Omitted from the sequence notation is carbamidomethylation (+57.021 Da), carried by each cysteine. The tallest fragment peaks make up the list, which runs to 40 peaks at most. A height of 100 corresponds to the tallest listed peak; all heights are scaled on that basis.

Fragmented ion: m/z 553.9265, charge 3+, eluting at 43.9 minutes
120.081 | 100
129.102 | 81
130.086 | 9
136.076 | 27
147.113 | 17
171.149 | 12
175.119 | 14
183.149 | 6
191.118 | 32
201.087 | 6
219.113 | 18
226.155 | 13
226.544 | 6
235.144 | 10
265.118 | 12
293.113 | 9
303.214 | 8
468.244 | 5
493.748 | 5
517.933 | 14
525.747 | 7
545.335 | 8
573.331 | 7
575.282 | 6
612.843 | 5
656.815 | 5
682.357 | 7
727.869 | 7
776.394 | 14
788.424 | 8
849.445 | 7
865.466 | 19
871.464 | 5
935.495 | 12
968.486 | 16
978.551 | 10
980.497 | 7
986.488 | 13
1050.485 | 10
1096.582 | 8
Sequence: FAEYVDM[Oxidation]NELEKR
Posterior probability: 99%
PTMs: oxidation on M7
Chemical formula: C72H110N18O25S
Calculated monoisotopic mass: 1658.7610 Da
Matched intensity: 50%
Bonds covered: 8 of 12
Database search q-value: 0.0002
Source protein: Polyribonucleotide nucleotidyltransferase (pnp, H9U9Z9)
Taxon: Fervidobacterium pennivorans
Neutral mass: 1658.758 Da
Residues the ladder does not order: F1-A2, D6-M7, N8-E9, L10-E11
Labelled peaks: imm F at 120.081, imm Y at 136.076, y1 at 175.119, a2 at 191.118, AE internal at 201.087, b2 at 219.113, EY-CO internal at 265.118, EY internal at 293.113, y2 at 303.214, y8-CH4SO 2+ at 493.748, y8 2+ at 525.747, y4 at 545.335, y9 2+ at 575.282, y10 2+ at 656.815, y6 at 788.424, y7-CH4SO at 871.464, y8-CH4SO at 986.488, y8 at 1050.485

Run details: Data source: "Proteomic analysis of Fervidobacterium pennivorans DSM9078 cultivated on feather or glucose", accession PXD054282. Sample from Fervidobacterium pennivorans DSM 9078. The study asks which enzymes the thermophilic anaerobe Fervidobacterium pennivorans DSM 9078 uses to degrade chicken feather keratin. Cells were grown with feather or glucose as the sole carbon source, and both the cellular proteome and the exoproteome were analysed by label-free shotgun proteomics. Experimental condition: strain: DSM 9078; genome: CP003260. Proteolytic enzyme: trypsin. Instrument for these spectra: Orbitrap Exploris 480.